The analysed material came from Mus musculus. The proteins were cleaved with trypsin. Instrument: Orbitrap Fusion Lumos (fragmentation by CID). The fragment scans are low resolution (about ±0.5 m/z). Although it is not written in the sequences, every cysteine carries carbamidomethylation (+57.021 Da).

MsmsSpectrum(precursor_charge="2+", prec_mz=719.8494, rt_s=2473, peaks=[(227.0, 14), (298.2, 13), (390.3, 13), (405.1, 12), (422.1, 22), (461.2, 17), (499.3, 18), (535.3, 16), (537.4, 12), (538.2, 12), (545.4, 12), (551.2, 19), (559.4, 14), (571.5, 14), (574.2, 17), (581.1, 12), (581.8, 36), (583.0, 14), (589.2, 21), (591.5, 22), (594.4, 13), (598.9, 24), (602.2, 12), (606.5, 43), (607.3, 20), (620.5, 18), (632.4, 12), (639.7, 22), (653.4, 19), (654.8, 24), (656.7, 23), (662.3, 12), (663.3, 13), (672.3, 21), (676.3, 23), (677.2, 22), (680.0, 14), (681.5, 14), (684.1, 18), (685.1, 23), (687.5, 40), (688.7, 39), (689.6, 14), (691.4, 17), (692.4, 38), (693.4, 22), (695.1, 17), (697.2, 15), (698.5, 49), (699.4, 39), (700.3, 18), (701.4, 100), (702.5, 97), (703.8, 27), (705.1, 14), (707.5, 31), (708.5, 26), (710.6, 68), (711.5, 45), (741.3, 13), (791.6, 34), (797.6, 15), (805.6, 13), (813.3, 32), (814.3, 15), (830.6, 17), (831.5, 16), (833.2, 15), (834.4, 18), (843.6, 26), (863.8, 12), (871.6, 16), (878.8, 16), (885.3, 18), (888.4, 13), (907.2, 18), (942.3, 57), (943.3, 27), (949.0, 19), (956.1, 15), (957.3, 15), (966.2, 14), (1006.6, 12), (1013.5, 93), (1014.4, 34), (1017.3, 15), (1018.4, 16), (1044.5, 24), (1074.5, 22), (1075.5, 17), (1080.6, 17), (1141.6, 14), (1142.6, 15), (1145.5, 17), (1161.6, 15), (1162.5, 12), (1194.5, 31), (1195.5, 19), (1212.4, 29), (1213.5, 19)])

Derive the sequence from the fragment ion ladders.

The 2+ precursor at m/z 719.8494 corresponds to a neutral mass of 1437.684 Da.

y-ion ladder, read starting at the C-terminus, from H2O plus a proton (19.018):
y ion 422.1: +403.1 = a gap of unknown composition
y ion 551.2: +129.1 = E
y ion 698.5: +147.3 = F
y ion 813.3: +114.8 = D
y ion 942.3: +129.0 = E
y ion 1013.5: +71.2 = A
y ion 1141.6: +128.1 = K/Q
y ion 1212.4: +70.8 = A
The whole peptide (MH+) lies 226.3 above the last y ion, matching possibly E + P, or L/I + L/I (order not shown)

b series read N-terminus first; origin at a proton (1.007):
b2 227.0: +226.0 = possibly E + P, or L/I + L/I (order not shown)
b3 298.2: +71.2 = A
b ion 741.3: +443.1 = a gap of unknown composition
b ion 888.4: +147.1 = F
b ion 1017.3: +128.9 = E
b ion 1145.5: +128.2 = K/Q
Remaining mass between the last b ion and MH+ - H2O: 275.2 = possibly C(+57.02) + D, or F + K/Q, or K/Q + M(+15.99) (order not shown)

That gives <gap 226.0>A(K/Q)AEDFE(K/Q)<gap 275.2>; these steps do not settle the rest.

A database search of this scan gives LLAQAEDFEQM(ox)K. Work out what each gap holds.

LL accounts for the 226.0 gap (calc. 226.168).
M(ox)K accounts for the 275.2 gap (calc. 275.130).
The peptide's calculated mass is 1437.681 Da.

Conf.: very high
Annotation:
y8+ 1013.5
precursor-H2O++ 710.6
y7+ 942.3
y5+ 698.5
y8+ iso1 1014.4
y6+ 813.3
y10+ 1212.4
y7+ iso1 943.3
y3+ 422.1
y4+ 551.2
y10+ iso1 1213.5
b10+ 1145.5
b9+ 1017.3
y6+ iso1 814.3
y9+ 1141.6
b2+ 227.0
b3+ 298.2
b7+ 741.3
b8+ 888.4